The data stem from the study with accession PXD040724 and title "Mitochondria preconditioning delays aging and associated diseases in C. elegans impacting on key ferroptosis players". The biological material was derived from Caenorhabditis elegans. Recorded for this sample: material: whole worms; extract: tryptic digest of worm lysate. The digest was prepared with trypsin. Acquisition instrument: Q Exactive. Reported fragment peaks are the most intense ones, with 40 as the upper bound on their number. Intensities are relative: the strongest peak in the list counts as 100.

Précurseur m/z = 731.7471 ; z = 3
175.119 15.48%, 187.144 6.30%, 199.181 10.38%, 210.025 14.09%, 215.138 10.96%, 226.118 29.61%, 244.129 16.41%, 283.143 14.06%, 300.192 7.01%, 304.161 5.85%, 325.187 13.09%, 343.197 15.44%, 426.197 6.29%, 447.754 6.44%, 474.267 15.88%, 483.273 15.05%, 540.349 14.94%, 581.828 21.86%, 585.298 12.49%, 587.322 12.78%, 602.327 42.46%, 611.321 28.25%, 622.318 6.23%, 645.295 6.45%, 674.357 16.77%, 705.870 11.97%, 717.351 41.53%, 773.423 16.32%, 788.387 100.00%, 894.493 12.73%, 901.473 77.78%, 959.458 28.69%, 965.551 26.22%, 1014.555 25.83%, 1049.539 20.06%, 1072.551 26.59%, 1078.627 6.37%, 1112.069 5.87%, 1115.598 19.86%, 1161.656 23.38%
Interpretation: KLINAPQEALTILADQGLER (99%)
Modified residues: none | Calculated monoisotopic mass: 2192.2165 Da | Mass error: +1.4 ppm | Share of listed intensity explained: 62% | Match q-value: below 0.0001 | Species: Caenorhabditis elegans
Annotated peaks:
- 175.12: y(1)
- 304.16: y(2)
- 474.27: y(4)
- 602.33: y(5)
- 717.35: y(6)
- 788.39: y(7)
- 901.47: y(8)
- 1014.56: y(9)
- 1115.60: y(10)
- 540.35: b(5)
- 447.75: b(8)++
- 483.27: b(9)++
- 1078.63: b(10)
- 585.30: y(5)-NH3
- 1161.66: b(11)-H2O
- 581.83: b(11)-NH3++
- 187.14: int LT-CO
- 215.14: int LT
- 226.12: int PQ
- 426.20: int APQE